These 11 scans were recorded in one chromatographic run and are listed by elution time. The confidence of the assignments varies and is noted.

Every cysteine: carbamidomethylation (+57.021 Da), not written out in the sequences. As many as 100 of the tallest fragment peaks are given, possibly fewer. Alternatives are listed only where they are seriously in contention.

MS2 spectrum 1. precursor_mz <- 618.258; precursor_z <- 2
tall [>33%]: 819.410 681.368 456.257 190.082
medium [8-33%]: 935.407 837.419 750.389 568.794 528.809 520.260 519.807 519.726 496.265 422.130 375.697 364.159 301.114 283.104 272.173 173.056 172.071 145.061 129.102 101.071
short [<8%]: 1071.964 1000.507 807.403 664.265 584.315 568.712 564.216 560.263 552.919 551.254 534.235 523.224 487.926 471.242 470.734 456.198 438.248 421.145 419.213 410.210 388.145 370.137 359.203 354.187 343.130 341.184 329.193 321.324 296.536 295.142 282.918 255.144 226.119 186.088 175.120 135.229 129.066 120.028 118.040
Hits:
  DGQSS(+79.97)PQPSPR: 0.99
Peak identities:
101.071	immonium Q
145.061	a_2
173.056	b_2
175.120	y_1
186.088	internal GQ
226.119	internal PQ
255.144	y_2-NH3
272.173	y_2
283.104	b_3-H2O
301.114	b_3
341.184	y_6(2+)
359.203	y_3
370.137	b_4-H2O
375.697	y_7-H3PO4(2+)
388.145	b_4
419.213	y_8-H3PO4(2+)
438.248	y_4-H2O
456.257	y_4
523.224	y_9-H2O(2+)
584.315	y_5
681.368	y_6
750.389	y_7-H3PO4
837.419	y_8-H3PO4
935.407	y_8

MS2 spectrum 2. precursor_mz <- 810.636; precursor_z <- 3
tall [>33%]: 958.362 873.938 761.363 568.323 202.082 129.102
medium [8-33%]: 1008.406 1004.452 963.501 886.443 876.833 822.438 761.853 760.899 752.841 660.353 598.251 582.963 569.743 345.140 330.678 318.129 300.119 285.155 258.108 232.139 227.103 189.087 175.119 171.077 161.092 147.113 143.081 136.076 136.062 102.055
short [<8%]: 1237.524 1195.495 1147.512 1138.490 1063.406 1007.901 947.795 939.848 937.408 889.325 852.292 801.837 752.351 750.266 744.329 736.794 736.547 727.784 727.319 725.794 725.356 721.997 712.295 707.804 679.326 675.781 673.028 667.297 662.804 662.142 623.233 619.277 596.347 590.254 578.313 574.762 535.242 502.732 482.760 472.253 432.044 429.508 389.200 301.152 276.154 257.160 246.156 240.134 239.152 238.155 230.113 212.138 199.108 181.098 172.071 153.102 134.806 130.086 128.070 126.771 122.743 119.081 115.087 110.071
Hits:
  TSEVYS(+79.97)DDEEEEEDDKSSEK: 0.90
Peak identities:
102.055	immonium E
129.102	y_1-H2O
130.086	y_1-NH3
136.076	immonium Y
147.113	y_1
161.092	a_2
171.077	b_2-H2O
189.087	b_2
276.154	y_2
300.119	b_3-H2O
318.129	b_3
578.313	y_5
598.251	y_10(2+)
876.833	y_15-H3PO4(2+)
937.408	y_8
958.362	y_16-H3PO4(2+)
1007.901	y_17-H3PO4(2+)
1008.406	y_17-H3PO4(2+) 13C
1195.495	y_10

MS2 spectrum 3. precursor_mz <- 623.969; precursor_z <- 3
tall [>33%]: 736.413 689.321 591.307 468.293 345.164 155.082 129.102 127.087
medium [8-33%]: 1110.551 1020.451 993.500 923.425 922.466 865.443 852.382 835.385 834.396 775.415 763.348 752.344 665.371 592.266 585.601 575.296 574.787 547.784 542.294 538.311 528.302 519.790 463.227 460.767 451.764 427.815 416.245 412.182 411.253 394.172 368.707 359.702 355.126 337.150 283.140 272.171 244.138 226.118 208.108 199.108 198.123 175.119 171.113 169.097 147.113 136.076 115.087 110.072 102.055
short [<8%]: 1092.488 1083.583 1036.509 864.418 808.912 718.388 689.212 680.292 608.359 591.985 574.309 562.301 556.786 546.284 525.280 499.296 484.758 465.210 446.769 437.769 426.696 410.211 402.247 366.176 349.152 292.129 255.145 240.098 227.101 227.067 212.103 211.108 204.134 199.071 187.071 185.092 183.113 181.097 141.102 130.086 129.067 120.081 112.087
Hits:
  RSPS(+79.97)KPTLAYPESNSR: 0.75
  RS(+79.97)PSKPTLAYPESNSR: 0.20
Peak identities (best match):
102.055	immonium E
112.087	immonium R-NH3
136.076	immonium Y
175.119	y_1
244.138	b_2
345.164	y_6(2+)
368.707	b_7-H3PO4(2+)
410.211	b_4-H3PO4
426.696	y_7(2+)
460.767	b_9-H3PO4(2+)
463.227	y_4
538.311	b_5-H3PO4
542.294	b_10-H3PO4(2+)
591.307	precursor-H3PO4(3+)
592.266	y_5
689.321	y_6
736.413	b_7-H3PO4
834.396	b_7
852.382	y_7
923.425	y_8
1036.509	y_9
1083.583	b_10-H3PO4

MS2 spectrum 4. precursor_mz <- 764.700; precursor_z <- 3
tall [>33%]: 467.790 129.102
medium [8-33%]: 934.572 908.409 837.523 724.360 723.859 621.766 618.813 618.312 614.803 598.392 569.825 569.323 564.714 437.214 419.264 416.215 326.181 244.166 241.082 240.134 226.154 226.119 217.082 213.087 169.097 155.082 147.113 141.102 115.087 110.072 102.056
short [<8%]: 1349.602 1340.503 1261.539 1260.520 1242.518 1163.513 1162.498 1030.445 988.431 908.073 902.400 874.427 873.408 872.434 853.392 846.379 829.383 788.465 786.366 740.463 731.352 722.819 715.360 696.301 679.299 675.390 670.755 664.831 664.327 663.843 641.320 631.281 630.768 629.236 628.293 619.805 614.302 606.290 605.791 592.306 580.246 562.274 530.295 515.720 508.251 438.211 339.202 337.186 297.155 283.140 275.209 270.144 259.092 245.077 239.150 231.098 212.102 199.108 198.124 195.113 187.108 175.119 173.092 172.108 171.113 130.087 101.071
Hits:
  KRESESES(+79.97)DETPPAAPQLIK: 0.30
  KRES(+79.97)ESESDETPPAAPQLIK: 0.30
  KRESES(+79.97)ESDETPPAAPQLIK: 0.25
Peak identities (best match):
101.071	immonium Q
102.056	immonium E
129.102	y_1-H2O
130.087	y_1-NH3
147.113	y_1
240.134	internal PAA
297.155	internal APQ
337.186	internal PPAA
339.202	internal PQL
419.264	y_8(2+)
467.790	y_9(2+)
515.720	b_9-H3PO4(2+)
564.714	b_9(2+)
580.246	b_10-H3PO4(2+)
598.392	y_5
629.236	b_10(2+)
630.768	b_11-H3PO4(2+)
670.755	b_11-H2O(2+)
679.299	b_12-H3PO4(2+)
740.463	y_7
837.523	y_8
934.572	y_9
1030.445	b_9-H3PO4
1340.503	b_11-H2O

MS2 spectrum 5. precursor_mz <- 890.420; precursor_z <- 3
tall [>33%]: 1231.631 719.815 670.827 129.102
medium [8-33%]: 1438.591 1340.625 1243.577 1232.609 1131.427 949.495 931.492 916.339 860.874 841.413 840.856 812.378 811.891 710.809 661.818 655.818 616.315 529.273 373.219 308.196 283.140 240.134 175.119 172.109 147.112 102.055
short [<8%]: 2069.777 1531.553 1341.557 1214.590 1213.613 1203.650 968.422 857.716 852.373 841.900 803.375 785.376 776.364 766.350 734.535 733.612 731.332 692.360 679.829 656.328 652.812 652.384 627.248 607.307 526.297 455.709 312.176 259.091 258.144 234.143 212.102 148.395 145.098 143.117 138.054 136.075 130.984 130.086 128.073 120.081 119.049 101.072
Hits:
  EKTGKEYIPGQPPLSQSSDSS(+79.97)PTR: 0.70
  EKTGKEYIPGQPPLSQSSDS(+79.97)SPTR: 0.20
Peak identities (best match):
101.072	immonium Q
102.055	a_1
136.075	immonium Y
175.119	y_1
240.134	b_2-H2O
258.144	b_2
283.140	internal PGQ
308.196	internal PPL
373.219	y_3
526.297	b_5-H2O
529.273	y_5-H3PO4
607.307	b_11-H2O(2+)
616.315	b_11(2+)
627.248	y_5
656.328	b_6-NH3
670.827	y_13-H3PO4(2+)
710.809	y_13-H2O(2+)
719.815	y_13(2+)
731.332	y_7-H3PO4
811.891	y_16-H3PO4(2+)
852.373	y_16-NH3(2+)
860.874	y_16(2+)
916.339	y_8
931.492	b_8-H2O
949.495	b_8
1131.427	y_10
1213.613	b_11-H2O
1214.590	b_11-NH3
1231.631	b_11
1243.577	y_12-H3PO4
1340.625	y_13-H3PO4
1341.557	y_12

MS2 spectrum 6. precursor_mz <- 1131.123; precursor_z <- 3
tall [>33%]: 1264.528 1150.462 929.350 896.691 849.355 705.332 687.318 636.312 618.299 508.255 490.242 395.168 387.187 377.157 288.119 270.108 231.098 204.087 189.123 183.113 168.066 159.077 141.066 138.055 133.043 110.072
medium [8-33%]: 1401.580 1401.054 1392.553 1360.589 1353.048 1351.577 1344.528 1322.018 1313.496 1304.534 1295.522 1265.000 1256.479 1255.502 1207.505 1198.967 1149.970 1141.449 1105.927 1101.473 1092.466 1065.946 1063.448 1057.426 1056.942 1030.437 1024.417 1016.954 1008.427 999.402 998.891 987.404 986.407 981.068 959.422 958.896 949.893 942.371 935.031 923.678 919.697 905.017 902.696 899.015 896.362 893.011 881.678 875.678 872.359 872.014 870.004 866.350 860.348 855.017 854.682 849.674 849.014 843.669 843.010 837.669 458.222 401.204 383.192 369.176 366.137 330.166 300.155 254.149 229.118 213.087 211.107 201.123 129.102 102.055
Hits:
  EQHLQS(+79.97)PKECRTSAS(+79.97)DVDADNNCLGTEVA: 0.35
  EQHLQS(+79.97)PKECRTS(+79.97)ASDVDADNNCLGTEVA: 0.35
  EQHLQS(+79.97)PKECRT(+79.97)SASDVDADNNCLGTEVA: 0.15
Peak identities (best match):
102.055	a_1
110.072	immonium H
133.043	immonium C(cam)
189.123	y_2
270.108	internal GTE-H2O
288.119	internal GTE
300.155	y_3-H2O
330.166	internal TEV
377.157	b_3-H2O
387.187	internal GTEV
395.168	b_3
401.204	y_4-H2O
458.222	y_5-H2O
490.242	b_4-H2O
508.255	b_4
618.299	b_5-H2O
636.312	b_5
705.332	b_6-H3PO4
958.896	b_16-H3PO4(2+)
959.422	y_9-H2O
998.891	b_16-H2O(2+)
999.402	b_16-H2O(2+) 13C
1057.426	b_17(2+)
1065.946	b_18-H3PO4(2+)
1092.466	y_10
1101.473	b_19-H3PO4(2+)
1105.927	b_18-H2O(2+)
1141.449	b_19-H2O(2+)
1150.462	b_19(2+)
1198.967	b_20-H2O(2+)
1256.479	b_21-NH3(2+)
1265.000	b_21(2+)
1313.496	b_22-NH3(2+)
1322.018	b_22(2+)
1353.048	b_23-H3PO4(2+)

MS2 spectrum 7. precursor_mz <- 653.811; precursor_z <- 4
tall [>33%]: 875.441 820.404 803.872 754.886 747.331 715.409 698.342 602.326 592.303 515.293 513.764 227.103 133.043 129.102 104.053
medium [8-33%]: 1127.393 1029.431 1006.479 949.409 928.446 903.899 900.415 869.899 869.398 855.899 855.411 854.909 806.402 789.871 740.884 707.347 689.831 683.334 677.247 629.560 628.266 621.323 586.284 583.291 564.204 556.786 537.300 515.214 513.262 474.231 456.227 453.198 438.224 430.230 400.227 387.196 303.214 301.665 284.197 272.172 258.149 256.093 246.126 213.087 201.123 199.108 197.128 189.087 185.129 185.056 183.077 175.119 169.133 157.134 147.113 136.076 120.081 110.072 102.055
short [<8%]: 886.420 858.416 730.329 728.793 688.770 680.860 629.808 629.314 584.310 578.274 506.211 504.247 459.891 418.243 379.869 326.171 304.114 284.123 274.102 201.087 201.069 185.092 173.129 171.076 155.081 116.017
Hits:
  REAFAQRPS(+79.97)SAPDLMCLSPDRK: 0.75
  REAFAQRPSS(+79.97)APDLMCLSPDRK: 0.25
Peak identities (best match):
102.055	immonium E
104.053	immonium M
120.081	immonium F
129.102	y_1-H2O
133.043	immonium C(cam)
147.113	y_1
173.129	internal LS-CO
183.077	internal EA-H2O
185.092	internal SP
201.087	internal EA
201.123	internal LS
213.087	internal PD
258.149	y_4(2+)
284.123	internal APD
301.665	y_5(2+)
303.214	y_2
326.171	internal PDL
400.227	y_3-H2O
418.243	y_3
430.230	b_7(2+)
438.224	y_7(2+)
513.262	b_9-H3PO4(2+)
513.764	b_9-H3PO4(2+) 13C
515.293	y_4
556.786	b_10-H3PO4(2+)
584.310	y_5-H2O
592.303	b_11-H3PO4(2+)
602.326	y_5
629.314	precursor-H3PO4(4+)
629.560	precursor-H3PO4(4+) 13C
629.808	precursor-H3PO4(4+) 13C2
698.342	b_13-H3PO4(2+)
715.409	y_6
730.329	internal PDLMCL
747.331	b_13(2+)
754.886	b_14-H3PO4(2+)
803.872	b_14(2+)
820.404	b_15-H3PO4(2+)
858.416	y_7-NH3
869.398	b_15(2+)
869.899	b_15(2+) 13C
875.441	y_7
900.415	b_16-H3PO4(2+)
949.409	b_16(2+)
1006.479	y_8

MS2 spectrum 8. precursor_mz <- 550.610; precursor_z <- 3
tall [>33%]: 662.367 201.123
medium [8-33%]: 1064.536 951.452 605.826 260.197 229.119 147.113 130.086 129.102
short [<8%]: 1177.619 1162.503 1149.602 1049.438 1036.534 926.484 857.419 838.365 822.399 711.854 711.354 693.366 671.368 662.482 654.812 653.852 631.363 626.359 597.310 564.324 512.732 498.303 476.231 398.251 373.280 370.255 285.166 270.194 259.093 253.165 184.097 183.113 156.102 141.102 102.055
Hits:
  DIIRQPS(+79.97)EEEIIK: 0.99
Peak identities:
102.055	immonium E
129.102	y_1-H2O
130.086	y_1-NH3
147.113	y_1
201.123	a_2
229.119	b_2
259.093	internal EE
260.197	y_2
270.194	internal IR
285.166	internal RQ
373.280	y_3
398.251	internal IRQ
498.303	b_4
512.732	y_8(2+)
605.826	y_10-H3PO4(2+)
626.359	b_5
631.363	y_5
654.812	y_10(2+)
662.367	y_11-H3PO4(2+)
711.354	y_11(2+)
711.854	y_11(2+) 13C
926.484	y_8-H3PO4

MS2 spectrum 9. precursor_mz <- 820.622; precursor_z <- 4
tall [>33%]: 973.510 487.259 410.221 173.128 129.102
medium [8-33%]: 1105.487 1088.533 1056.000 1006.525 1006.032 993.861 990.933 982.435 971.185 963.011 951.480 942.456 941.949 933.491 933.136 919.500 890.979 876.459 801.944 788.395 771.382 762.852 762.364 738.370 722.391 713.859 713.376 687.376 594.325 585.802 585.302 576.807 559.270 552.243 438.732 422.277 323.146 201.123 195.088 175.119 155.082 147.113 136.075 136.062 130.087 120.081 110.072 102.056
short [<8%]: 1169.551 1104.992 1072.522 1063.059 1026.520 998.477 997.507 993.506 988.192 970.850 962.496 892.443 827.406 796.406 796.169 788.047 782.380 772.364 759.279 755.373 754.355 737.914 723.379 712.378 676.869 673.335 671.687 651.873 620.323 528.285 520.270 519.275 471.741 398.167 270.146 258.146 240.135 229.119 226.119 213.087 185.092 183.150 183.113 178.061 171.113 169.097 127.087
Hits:
  GHQVHKS(+79.97)WPLSIS(+79.97)DSDSGLDPGPGAGDFKK: 0.45
  GHQVHKS(+79.97)WPLSISDS(+79.97)DSGLDPGPGAGDFKK: 0.40
  GHQVHKS(+79.97)WPLSISDSDS(+79.97)GLDPGPGAGDFKK: 0.10
Peak identities (best match):
110.072	immonium H
120.081	immonium F
129.102	y_1-H2O
130.087	y_1-NH3
147.113	y_1
195.088	b_2
226.119	internal PGA
240.135	internal SGL-H2O
258.146	internal SGL
323.146	b_3
398.167	internal PGAGD
410.221	y_8(2+)
422.277	y_3
438.732	y_9(2+)
471.741	b_8-H3PO4(2+)
487.259	y_10(2+)
559.270	b_5
576.807	b_10-H3PO4(2+)
594.325	y_5
620.323	b_11-H3PO4(2+)
673.335	y_14(2+)
676.869	b_12-H3PO4(2+)
687.376	b_6
722.391	y_7
876.459	y_9
973.510	y_10
990.933	b_18-H3PO4(2+)
1088.533	y_11
1104.992	b_20-H3PO4(2+)
1105.487	b_20-H3PO4(2+) 13C

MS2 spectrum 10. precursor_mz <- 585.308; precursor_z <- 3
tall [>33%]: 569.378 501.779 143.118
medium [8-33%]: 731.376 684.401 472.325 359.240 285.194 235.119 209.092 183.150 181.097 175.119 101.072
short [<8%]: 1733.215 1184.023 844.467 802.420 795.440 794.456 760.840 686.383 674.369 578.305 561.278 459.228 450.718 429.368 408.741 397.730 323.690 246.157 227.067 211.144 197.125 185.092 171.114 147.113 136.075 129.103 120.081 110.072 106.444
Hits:
  GIPHSLS(+79.97)GLQDPIIAR: 0.55
  GIPHS(+79.97)LSGLQDPIIAR: 0.45
Peak identities (best match):
101.072	immonium Q
110.072	immonium H
143.118	a_2
171.114	b_2
175.119	y_1
183.150	internal IP-CO
211.144	internal IP
235.119	internal PH
246.157	y_2
285.194	y_5(2+)
359.240	y_3
397.730	y_7-H2O(2+)
472.325	y_4
569.378	y_5
674.369	b_7-H3PO4
684.401	y_6
731.376	b_8-H3PO4
794.456	y_7-H2O
795.440	y_7-NH3
844.467	b_9-H3PO4

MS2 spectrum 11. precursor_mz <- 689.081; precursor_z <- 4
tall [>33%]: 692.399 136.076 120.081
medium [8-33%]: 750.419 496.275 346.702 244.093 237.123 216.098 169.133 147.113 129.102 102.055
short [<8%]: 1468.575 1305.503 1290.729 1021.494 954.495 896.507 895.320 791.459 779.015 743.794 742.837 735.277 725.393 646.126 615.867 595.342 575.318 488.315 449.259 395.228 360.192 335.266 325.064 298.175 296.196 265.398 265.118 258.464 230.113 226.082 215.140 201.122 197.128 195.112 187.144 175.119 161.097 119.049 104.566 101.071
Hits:
  NEDEDS(+79.97)PNKLYTLVTYVPVTTFK: 0.60
  NEDEDSPNKLY(+79.97)TLVTYVPVTTFK: 0.10
  NEDEDSPNKLYTLVTY(+79.97)VPVTTFK: 0.05
  NEDEDSPNKLYTLVT(+79.97)YVPVTTFK: 0.05
Peak identities (best match):
102.055	immonium E
120.081	immonium F
129.102	y_1-H2O
136.076	immonium Y
147.113	y_1
169.133	internal VP-CO
187.144	internal TL-CO
197.128	internal VP
201.122	internal VT
215.140	internal TL
216.098	a_2
226.082	b_2-H2O
237.123	internal YT-CO
244.093	b_2
265.118	internal YT
296.196	internal VPV
298.175	y_5(2+)
346.702	y_6(2+)
360.192	internal YVP
395.228	y_3
496.275	y_4
595.342	y_5
692.399	y_6
735.277	b_12-NH3(2+)
743.794	b_12(2+)
791.459	y_7
1468.575	b_12-H2O

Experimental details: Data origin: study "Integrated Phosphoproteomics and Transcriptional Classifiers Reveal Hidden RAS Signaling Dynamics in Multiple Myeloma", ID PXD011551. Biological source: Homo sapiens. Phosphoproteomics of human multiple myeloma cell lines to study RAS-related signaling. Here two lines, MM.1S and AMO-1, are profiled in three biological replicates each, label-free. Experimental condition: health: multiple myeloma; strain: MM.1S; extract: phosphopeptide enrichment (Fe3+-IMAC). The digesting enzyme was trypsin. Mass spectrometer: Q Exactive Plus. Fragmentation method: HCD.